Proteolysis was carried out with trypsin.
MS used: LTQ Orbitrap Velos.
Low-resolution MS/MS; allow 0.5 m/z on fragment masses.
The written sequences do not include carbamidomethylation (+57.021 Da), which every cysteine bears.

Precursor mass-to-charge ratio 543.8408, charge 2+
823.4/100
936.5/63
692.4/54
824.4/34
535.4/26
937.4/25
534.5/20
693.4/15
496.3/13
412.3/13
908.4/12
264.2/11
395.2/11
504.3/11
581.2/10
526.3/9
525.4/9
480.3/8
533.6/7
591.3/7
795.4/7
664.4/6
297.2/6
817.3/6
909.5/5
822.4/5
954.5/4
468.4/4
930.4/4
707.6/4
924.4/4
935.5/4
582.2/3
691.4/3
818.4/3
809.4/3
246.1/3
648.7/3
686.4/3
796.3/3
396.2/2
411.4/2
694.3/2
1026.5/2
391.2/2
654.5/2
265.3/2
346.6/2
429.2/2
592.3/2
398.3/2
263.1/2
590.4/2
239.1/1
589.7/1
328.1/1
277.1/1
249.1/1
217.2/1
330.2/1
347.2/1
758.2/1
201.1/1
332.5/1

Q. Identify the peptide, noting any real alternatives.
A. R(+6)IGYPVMIK(+4) 98%

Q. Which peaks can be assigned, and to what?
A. 246.1 y2-18; 264.2 y2; 395.2 y3; 396.2 y3 iso1; 412.3 b7^2+; 496.3 b4; 591.3 y5; 592.3 y5 iso1; 664.4 a6; 692.4 b6; 693.4 b6 iso1; 795.4 a7; 823.4 b7; 824.4 b7 iso1; 908.4 a8; 924.4 y8; 936.5 b8; 937.4 b8 iso1

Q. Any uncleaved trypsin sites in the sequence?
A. The peptide contains none.

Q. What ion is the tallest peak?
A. m/z: 823.4 | Ion: b7 | Description: the first 7 residues (RIGYPVM), charge 1+